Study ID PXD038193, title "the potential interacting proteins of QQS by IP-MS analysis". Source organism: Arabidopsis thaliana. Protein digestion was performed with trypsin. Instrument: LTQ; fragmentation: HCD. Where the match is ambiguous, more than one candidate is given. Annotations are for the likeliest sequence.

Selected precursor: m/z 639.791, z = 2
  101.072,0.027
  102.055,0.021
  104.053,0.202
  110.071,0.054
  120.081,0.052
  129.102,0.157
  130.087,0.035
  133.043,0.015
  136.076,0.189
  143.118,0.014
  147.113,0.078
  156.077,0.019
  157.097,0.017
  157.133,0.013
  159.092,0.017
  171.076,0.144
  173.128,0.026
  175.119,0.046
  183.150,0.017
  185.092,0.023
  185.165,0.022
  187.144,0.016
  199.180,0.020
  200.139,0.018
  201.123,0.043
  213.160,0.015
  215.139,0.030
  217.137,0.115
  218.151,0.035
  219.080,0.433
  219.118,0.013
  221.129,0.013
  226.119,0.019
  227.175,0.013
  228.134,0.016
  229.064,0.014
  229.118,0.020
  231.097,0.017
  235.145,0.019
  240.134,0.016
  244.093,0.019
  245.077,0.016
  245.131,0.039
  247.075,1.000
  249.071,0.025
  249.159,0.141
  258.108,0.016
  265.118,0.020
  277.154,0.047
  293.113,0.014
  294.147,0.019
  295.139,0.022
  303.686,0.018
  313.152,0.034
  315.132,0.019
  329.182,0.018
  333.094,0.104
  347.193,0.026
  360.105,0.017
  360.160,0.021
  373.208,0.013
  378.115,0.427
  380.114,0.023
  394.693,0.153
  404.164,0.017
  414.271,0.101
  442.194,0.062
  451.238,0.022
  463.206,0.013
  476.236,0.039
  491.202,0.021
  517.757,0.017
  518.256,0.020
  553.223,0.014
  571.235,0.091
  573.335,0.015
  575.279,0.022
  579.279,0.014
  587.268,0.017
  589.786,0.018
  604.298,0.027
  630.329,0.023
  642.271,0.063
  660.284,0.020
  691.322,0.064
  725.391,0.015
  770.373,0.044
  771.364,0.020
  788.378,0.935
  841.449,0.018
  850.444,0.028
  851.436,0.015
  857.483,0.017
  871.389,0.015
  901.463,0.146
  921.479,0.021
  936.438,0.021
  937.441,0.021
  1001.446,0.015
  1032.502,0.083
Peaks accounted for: Imm-Q 101.07, Imm-E 102.06, Imm-M 104.05, y1-H2O 129.10, y1-NH3 130.09, y1 147.11, PS-CO internal 157.10, PS internal 185.09, y2-H2O 200.14, y2-NH3 201.12, ML-CO internal 217.14, y2 218.15, a2 219.08, b2-H2O 229.06, ML internal 245.13, b2 247.08, QE internal 258.11, PSQ-H2O internal 295.14, PSQ internal 313.15, y3-H2O 329.18, y3 347.19, b3-H2O 360.11, b3 378.12, y7(2+) 394.69, PSQE internal 442.19, y8(2+) 451.24, a4 463.21, y4 476.24, b4 491.20, PSQEE internal 571.24, y5-NH3 587.27, y5 604.30, PSQEEA internal 642.27, y6 691.32, y7-H2O 770.37, y7 788.38, y8 901.46, y9 1032.50
Match: DMMLPSQEEAK [confident]
Monoisotopic mass: 1277.5632 Da
Share of listed intensity explained: 71%
Cleavages seen: 9 of 10
From protein: Phytyl ester synthase 1, chloroplastic (PES1, Q9ZVN2)
Neutral mass: 1277.567 Da